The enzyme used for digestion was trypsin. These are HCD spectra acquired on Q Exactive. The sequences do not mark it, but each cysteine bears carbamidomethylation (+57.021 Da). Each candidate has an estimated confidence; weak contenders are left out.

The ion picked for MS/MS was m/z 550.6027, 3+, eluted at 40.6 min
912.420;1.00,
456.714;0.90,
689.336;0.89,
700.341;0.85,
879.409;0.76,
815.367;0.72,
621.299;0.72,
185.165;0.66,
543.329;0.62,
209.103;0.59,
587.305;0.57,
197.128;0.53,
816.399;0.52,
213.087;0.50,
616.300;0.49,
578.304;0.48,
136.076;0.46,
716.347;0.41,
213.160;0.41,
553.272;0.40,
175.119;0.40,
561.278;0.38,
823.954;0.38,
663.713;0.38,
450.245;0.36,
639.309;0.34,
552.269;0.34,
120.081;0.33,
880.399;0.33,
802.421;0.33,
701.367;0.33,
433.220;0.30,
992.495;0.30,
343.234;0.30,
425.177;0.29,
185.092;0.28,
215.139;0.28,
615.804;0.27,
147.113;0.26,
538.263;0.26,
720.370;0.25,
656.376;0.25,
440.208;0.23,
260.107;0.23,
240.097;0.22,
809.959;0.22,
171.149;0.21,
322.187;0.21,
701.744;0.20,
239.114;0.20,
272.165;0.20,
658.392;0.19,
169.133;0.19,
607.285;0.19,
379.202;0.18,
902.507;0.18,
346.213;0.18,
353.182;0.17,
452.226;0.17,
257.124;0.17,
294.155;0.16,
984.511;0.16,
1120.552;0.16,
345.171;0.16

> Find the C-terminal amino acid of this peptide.
Arginine [R].

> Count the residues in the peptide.
Residue count: 14.

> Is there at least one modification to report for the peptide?
Modifications to report: none.

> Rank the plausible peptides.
{"AHTDITVPDFTNYR": "very strong"}

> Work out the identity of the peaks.
120.081 imm(F)
136.076 imm(Y)
175.119 y1
209.103 b2
425.177 b4
452.226 y3
456.714 y7++
538.263 b5
553.272 y4
621.299 b6-H2O
639.309 b6
700.341 y5
720.370 b7-H2O
815.367 y6
912.420 y7